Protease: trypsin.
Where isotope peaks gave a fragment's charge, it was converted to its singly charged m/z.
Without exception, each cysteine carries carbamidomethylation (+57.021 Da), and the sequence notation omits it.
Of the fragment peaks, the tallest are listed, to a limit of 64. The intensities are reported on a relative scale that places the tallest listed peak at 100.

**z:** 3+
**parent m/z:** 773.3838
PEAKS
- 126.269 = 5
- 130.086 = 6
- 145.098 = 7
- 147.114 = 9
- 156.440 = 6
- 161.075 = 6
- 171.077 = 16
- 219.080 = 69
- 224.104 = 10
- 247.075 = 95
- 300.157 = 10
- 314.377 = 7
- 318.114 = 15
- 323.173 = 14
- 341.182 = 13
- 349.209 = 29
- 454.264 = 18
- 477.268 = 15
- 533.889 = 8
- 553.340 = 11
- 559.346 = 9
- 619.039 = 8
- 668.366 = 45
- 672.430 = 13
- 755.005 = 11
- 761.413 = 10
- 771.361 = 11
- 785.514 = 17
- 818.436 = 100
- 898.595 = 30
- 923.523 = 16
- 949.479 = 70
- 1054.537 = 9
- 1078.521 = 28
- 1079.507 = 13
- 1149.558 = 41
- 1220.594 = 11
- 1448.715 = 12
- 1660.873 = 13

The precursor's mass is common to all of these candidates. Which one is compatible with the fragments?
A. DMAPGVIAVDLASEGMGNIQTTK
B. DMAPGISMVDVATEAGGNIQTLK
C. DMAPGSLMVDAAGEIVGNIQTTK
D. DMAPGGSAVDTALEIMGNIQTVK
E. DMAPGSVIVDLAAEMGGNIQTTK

E = DMAPGSVIVDLAAEMGGNIQTTK. The b and y ion matches total 8 for A, 3 for B, 6 for C, 3 for D and 14 for E.

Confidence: secure, 99%
Explained peaks: 818.436 = y8, 247.075 = b2, 949.479 = y9, 219.080 = a2, 1149.558 = y11, 349.209 = y3, 1078.521 = y10, 454.264 = int PGSVI, 318.114 = b3, 477.268 = y4, 341.182 = int PGSV, 1660.873 = y16, 1448.715 = y14, 1220.594 = y12, 771.361 = b8, 761.413 = y7, 300.157 = int DLA, 147.114 = y1, 130.086 = y1-NH3